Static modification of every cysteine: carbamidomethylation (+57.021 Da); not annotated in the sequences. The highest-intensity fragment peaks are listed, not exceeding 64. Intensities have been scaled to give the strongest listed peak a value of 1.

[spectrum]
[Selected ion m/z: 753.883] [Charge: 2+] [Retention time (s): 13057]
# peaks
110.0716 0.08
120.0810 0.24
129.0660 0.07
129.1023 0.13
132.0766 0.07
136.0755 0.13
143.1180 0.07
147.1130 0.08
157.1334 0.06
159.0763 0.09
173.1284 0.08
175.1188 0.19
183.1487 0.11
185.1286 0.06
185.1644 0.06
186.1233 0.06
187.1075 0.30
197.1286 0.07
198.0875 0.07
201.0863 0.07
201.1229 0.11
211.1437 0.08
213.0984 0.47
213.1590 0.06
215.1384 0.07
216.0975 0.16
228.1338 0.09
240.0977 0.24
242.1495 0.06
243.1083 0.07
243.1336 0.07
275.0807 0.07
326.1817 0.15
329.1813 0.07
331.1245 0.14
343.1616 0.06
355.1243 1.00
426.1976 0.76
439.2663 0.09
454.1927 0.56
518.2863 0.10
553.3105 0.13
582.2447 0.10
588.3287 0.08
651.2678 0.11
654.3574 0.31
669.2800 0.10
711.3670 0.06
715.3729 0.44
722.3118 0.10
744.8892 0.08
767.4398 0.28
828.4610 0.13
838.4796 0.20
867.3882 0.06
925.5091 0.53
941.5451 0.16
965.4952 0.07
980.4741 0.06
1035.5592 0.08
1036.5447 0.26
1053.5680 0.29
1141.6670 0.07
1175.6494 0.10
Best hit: (-17.03)-QQDVQSALTNLIHG [high]
Mods: cyclisation to pyroglutamate on the N-terminus
Molecular formula: C64H103N19O23
Explained intensity: 64%
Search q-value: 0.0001
Precursor neutral mass: 1505.751 Da
Order taken from the database: Q1-Q2, H13-G14
Explained peaks: 110.0716 H immonium; 157.1334 internal AL-CO; 159.0763 internal SA; 185.1286 internal AL; 197.1286 internal LT-H2O; 198.0875 internal QS-H2O; 213.0984 y2; 215.1384 internal LT; 216.0975 internal QS; 228.1338 internal VQ; 240.0977 b2; 326.1817 y3; 329.1813 internal LTN; 343.1616 internal QDV; 355.1243 b3; 426.1976 a4; 439.2663 y4; 454.1927 b4; 518.2863 y10-H2O^2; 553.3105 y5; 651.2678 b6-H2O; 654.3574 y6; 669.2800 b6; 722.3118 b7-H2O; 767.4398 y7; 838.4796 y8; 925.5091 y9; 1035.5592 y10-H2O; 1036.5447 y10-NH3; 1053.5680 y10

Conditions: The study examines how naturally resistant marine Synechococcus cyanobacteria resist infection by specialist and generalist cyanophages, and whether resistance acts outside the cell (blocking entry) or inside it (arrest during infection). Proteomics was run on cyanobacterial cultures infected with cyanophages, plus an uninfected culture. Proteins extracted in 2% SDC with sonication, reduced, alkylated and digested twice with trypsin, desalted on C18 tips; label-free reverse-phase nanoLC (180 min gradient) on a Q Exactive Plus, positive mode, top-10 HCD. The sample: organism: Synechococcus; treatment: cyanophage infection. Digested with trypsin. Method used for fragmentation: HCD.